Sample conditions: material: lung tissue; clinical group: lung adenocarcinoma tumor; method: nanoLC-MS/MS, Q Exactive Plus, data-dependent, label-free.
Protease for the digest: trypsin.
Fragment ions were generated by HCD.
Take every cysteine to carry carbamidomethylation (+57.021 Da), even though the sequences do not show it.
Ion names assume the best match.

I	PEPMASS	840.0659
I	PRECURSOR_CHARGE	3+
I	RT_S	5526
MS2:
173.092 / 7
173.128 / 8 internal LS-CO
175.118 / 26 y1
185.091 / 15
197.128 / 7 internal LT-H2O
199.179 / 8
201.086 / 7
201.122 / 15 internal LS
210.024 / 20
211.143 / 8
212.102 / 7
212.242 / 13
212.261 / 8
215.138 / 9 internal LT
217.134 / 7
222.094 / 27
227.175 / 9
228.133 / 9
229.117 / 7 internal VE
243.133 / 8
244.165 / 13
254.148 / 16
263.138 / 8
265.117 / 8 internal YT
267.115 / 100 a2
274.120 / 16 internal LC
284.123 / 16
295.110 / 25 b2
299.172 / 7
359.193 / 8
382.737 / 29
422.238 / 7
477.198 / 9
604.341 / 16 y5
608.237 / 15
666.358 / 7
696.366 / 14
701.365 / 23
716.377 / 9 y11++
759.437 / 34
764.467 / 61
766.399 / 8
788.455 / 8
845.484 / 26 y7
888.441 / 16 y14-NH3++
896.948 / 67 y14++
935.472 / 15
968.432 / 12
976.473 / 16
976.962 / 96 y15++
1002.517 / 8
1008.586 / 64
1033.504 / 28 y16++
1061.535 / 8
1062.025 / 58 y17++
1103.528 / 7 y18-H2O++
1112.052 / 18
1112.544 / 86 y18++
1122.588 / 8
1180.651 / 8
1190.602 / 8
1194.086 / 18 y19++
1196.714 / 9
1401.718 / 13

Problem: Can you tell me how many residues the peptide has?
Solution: Its length is 20 residues.

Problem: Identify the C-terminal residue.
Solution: R, that is, arginine.

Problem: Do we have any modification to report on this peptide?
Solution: Yes. Reportable: deamidation on N7.

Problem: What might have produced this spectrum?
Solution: MYTGLCN[+0.9840]FVERWDQLTLSQR (95%)

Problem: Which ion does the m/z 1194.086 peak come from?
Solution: The peak at m/z 1194.086 is y19++: the last 19 residues (YTGLCNFVERWDQLTLSQR), charge 2+.

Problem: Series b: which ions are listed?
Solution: b2.

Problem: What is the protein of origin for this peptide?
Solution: Metalloproteinase inhibitor 3 (TIMP3, P35625), residues 113 to 132.